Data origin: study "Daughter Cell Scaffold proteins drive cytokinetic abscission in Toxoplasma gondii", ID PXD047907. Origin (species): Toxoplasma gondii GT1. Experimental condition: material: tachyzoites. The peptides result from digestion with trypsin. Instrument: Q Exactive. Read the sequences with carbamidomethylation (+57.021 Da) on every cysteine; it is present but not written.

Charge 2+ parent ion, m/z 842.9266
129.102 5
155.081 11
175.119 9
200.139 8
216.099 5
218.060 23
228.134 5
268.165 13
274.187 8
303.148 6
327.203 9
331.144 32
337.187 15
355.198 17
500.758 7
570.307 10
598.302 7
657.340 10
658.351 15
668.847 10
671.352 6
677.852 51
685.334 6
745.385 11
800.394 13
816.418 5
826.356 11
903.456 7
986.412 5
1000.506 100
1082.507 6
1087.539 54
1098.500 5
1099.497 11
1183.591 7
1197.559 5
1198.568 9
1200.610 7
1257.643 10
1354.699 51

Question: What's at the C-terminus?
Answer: R, that is, arginine.

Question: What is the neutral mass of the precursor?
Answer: Applying (m/z − 1.00728) × 2 yields 1683.839 Da.

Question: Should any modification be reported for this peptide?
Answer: No reportable modification.

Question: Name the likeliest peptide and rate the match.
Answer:
1) CGLPGLSPSASPSAEVR, probability 0.99

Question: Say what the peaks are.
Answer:
155.081 internal-PG
175.119 y1+
218.060 b2+
268.165 internal-GLP
274.187 y2+
303.148 a3+
331.144 b3+
355.198 internal-PGLS
500.758 y10++
570.307 a6+
598.302 b6+
657.340 a7+
658.351 y6+
668.847 y14-H2O++
677.852 y14++
685.334 b7+
745.385 y7+
816.418 y8+
903.456 y9+
1000.506 y10+
1087.539 y11+
1183.591 y12-NH3+
1257.643 y13+
1354.699 y14+

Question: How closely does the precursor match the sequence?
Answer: m/z (calc) = 842.9198; error = +8.1 ppm.

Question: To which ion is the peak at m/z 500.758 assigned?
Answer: The ion at m/z 500.758 is y10++, corresponding to the last 10 residues (PSASPSAEVR), charge 2+.

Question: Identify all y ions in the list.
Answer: y1, y2, y6, y7, y8, y9, y10, y11, y13 and y14.